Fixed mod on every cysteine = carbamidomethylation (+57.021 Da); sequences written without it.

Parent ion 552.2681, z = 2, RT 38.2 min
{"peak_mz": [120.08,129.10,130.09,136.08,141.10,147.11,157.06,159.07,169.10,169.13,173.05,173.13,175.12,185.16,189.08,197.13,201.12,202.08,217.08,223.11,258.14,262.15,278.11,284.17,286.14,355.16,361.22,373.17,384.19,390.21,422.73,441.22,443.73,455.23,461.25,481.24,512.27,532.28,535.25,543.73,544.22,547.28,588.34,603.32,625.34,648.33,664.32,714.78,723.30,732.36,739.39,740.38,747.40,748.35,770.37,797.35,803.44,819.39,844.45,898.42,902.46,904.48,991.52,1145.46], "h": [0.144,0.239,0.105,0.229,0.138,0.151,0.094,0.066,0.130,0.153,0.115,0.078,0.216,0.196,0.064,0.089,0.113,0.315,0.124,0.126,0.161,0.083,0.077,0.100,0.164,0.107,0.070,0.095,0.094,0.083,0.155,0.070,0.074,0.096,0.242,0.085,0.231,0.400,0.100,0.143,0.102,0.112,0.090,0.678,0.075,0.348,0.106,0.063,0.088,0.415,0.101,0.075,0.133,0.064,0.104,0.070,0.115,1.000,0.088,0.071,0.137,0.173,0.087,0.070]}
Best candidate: GDSPVTADVSR
How sure: highly likely, 90%
Runners-up: none in contention
PTMs: none
Elemental formula: C44H74N14O19
Mass error: -3.5 ppm
Share of listed intensity explained: 13%
Backbone bonds with an ion: 8 of 10
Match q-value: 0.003
Observed mass: 1102.522 Da
Explained peaks: 648.33 is y6 | 175.12 is y1 | 422.73 is y8++ | 747.40 is y7 | 173.05 is b2 | 547.28 is y5 | 844.45 is y8 | 262.15 is y2 | 361.22 is y3

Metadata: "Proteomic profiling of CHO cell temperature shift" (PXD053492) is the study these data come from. The sample was taken from Cricetulus griseus. Conditions of this sample: strain: CHO-K1 (monoclonal antibody producing); material: cells; medium: SFM-II; treatment: temperature shift to 31 °C. Digested with trypsin. MS2 spectra: HCD, acquired on Orbitrap Eclipse.